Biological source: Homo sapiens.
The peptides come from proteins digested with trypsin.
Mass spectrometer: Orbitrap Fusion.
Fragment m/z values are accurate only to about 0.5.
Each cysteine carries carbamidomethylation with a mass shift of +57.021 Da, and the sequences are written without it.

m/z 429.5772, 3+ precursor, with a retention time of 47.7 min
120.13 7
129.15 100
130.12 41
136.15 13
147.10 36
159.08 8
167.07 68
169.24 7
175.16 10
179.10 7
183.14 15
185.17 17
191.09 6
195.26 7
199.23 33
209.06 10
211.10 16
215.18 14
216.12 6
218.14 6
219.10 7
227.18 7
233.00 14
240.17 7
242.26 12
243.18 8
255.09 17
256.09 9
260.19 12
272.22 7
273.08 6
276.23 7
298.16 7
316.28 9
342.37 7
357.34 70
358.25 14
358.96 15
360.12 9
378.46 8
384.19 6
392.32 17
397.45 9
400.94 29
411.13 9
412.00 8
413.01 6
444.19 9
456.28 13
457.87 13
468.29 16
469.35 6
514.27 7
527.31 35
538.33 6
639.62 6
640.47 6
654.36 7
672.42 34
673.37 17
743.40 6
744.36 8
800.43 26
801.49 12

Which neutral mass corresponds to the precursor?
Multiplying (m/z − 1.00728) by 3 gives a neutral mass of 1285.710 Da.

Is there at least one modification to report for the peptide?
None.

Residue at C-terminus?
The residue is lysine (K).

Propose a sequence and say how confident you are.
EMIIKWEPLK (confidence 99%)

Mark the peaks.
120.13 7 ?
129.15 100 y1-H2O
130.12 41 ?
136.15 13 ?
147.10 36 y1
159.08 8 imm W
167.07 68 ?
169.24 7 ?
175.16 10 ?
179.10 7 ?
183.14 15 ?
185.17 17 ?
191.09 6 ?
195.26 7 ?
199.23 33 ?
209.06 10 ?
211.10 16 ?
215.18 14 ?
216.12 6 ?
218.14 6 ?
219.10 7 ?
227.18 7 ?
233.00 14 a2
240.17 7 ?
242.26 12 y2-H2O
243.18 8 ?
255.09 17 ?
256.09 9 ?
260.19 12 y2
272.22 7 ?
273.08 6 ?
276.23 7 ?
298.16 7 ?
316.28 9 ?
342.37 7 ?
357.34 70 y3
358.25 14 y3 13C
358.96 15 ?
360.12 9 ?
378.46 8 ?
384.19 6 ?
392.32 17 ?
397.45 9 ?
400.94 29 y6^2+
411.13 9 ?
412.00 8 ?
413.01 6 ?
444.19 9 ?
456.28 13 ?
457.87 13 ?
468.29 16 y4-H2O
469.35 6 ?
514.27 7 ?
527.31 35 ?
538.33 6 ?
639.62 6 ?
640.47 6 ?
654.36 7 ?
672.42 34 y5
673.37 17 y5 13C
743.40 6 ?
744.36 8 ?
800.43 26 y6
801.49 12 ?

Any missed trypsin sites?
The enzyme failed to cut after K5, giving a count of 1.

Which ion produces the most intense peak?
Assignment for m/z 129.15: y1-H2O, i.e. the last residue (K), charge 1+ after loss of water.

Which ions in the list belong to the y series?
y1, y2, y3, y5 and y6.

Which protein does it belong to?
Neural cell adhesion molecule L1-like protein (CHL1, O00533), residues 727 to 736.